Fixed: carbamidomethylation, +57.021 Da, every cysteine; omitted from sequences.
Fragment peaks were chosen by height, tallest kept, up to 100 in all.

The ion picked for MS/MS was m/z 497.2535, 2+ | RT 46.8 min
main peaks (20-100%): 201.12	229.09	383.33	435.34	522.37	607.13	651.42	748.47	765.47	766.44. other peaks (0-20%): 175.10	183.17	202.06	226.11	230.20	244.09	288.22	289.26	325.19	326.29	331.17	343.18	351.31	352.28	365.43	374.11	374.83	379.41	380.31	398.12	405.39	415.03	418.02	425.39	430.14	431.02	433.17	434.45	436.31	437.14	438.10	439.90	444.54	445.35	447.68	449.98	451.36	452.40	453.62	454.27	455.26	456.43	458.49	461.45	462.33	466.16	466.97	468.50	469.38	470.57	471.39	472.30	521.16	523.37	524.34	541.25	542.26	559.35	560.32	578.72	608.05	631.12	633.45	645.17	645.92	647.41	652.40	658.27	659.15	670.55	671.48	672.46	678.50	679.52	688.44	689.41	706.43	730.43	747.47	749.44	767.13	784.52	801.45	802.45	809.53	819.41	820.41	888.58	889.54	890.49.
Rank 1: DLNESFLR (99%)
PTMs: none
Molecular formula: C43H68N12O15
Monoisotopic mass: 992.4927 Da
Matched intensity: 65%
Bond coverage: 6 of 7
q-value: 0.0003
Observed mass: 992.492 Da
Stretches of unproven order: D1-L2
Peak annotations:
175.10 y1
201.12 a2
229.09 b2
288.22 y2
325.19 b3-H2O
343.18 b3
383.33 y6 2+
435.34 y3
436.31 y3 isotope
454.27 b4-H2O
472.30 b4
522.37 y4
523.37 y4 isotope
541.25 b5-H2O
542.26 b5-NH3
559.35 b5
560.32 b5 isotope
633.45 y5-H2O
651.42 y5
652.40 y5 isotope
688.44 b6-H2O
706.43 b6
747.47 y6-H2O
748.47 y6-NH3
749.44 y6-NH3 isotope
765.47 y6
766.44 y6 isotope
801.45 b7-H2O
802.45 b7-NH3
819.41 b7
820.41 b7 isotope

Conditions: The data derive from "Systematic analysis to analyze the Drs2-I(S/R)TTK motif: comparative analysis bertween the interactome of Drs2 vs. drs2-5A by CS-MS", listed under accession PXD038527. Organism: Saccharomyces cerevisiae. Experimental condition: material: cells; treatment: DSSO crosslinking 2.5 mM; extract: GFP-Trap pull-down. Proteins were cut into peptides with trypsin. The mass spectrometer used was LTQ Orbitrap Velos, with CID as the fragmentation method. MS2 resolution: low (0.5 m/z tolerance).